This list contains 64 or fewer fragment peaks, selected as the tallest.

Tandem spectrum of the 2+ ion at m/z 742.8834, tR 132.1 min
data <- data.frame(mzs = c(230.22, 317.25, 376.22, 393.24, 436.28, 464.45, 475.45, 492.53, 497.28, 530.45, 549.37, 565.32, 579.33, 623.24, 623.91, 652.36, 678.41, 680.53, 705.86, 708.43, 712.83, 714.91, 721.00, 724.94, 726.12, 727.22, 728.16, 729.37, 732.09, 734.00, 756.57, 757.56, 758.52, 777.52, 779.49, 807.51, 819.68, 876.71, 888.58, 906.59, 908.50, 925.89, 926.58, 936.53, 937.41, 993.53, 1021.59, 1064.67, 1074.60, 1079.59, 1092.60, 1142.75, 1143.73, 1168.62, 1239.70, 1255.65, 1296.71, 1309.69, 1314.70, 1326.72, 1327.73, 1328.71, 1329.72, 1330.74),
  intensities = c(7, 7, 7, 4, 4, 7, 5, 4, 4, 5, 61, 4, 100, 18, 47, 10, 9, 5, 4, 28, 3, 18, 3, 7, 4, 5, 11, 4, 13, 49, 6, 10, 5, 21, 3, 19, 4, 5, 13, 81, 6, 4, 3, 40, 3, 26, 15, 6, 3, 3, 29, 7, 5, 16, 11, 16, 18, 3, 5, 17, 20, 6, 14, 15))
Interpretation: [+229.1629]-SFDEVEGVFGR[+14.0157]
Estimated confidence: probable, 90%
Competing matches: -
Formula: C64[13C]4H102N15[15N]O21
Calculated mass: 1483.7510 Da
Precursor mass error: +0.8 ppm
Explained intensity: 65%
Protein's organism: Homo sapiens
Observed mass: 1483.752 Da
Stretches of unproven order: none
Identified fragments: 579.33 b3 | 906.59 y8 | 549.37 y5 | 734.00 prec-18^2 | 936.53 b6 | 1092.60 b8 | 708.43 b4 | 993.53 b7 | 777.52 y7 | 807.51 b5 | 1296.71 b10 | 1168.62 y10 | 1021.59 y9 | 888.58 y8-18 | 1239.70 b9 | 678.41 y6 | 376.22 y3-17 | 317.25 b1 | 464.45 b2 | 1064.67 a8 | 908.50 a6 | 680.53 a4 | 393.24 y3 | 436.28 a2 | 937.41 b6 M+1 | 779.49 a5 | 1074.60 b8-18

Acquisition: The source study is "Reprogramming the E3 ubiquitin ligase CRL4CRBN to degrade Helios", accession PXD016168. Sample origin: Homo sapiens. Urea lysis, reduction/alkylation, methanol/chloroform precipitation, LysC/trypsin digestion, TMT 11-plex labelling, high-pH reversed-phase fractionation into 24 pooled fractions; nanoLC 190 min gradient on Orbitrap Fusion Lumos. Protease: trypsin. Fragmentation was carried out by CID, with Orbitrap Fusion Lumos as the instrument. Fragment m/z values are accurate only to about 0.5.